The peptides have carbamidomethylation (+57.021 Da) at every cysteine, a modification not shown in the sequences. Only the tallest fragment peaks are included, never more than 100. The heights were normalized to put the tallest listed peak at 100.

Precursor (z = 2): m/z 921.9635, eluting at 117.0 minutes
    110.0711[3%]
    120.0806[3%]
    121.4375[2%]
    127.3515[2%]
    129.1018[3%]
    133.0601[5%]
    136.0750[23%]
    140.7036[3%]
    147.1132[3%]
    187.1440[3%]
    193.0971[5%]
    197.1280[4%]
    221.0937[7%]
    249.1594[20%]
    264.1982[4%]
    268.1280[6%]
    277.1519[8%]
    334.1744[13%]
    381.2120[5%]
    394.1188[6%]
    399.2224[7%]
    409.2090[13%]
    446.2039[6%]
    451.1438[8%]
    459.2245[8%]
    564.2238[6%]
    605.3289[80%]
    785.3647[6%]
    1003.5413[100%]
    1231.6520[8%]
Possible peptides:
1. IYGYDDIPSTLPVFDK [highly likely]
Formula: C87H127N17O27
Calculated mass: 1841.9087 Da
Precursor error: +2.0 ppm
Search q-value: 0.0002
Neutral mass: 1841.912 Da
Stretches of unproven order: I1-Y2, Y4-D5, D6-I7, P8-L11, P12-V13, F14-D15
Marked peaks: 147.1132 y1 | 409.2090 y3 | 605.3289 y5 | 1003.5413 y9 | 1231.6520 y11 | 277.1519 b2 | 334.1744 b3 | 129.1018 y1-H2O | 249.1594 a2 | 197.1280 internal PV | 399.2224 internal IPST | 451.1438 internal GYDD | 459.2245 internal PVFD | 120.0806 immonium F | 136.0750 immonium Y

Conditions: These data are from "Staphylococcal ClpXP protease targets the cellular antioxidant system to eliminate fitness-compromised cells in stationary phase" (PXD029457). Biological source: Staphylococcus aureus. The proteins were cleaved with trypsin. Note that the instrument was Orbitrap Fusion Lumos.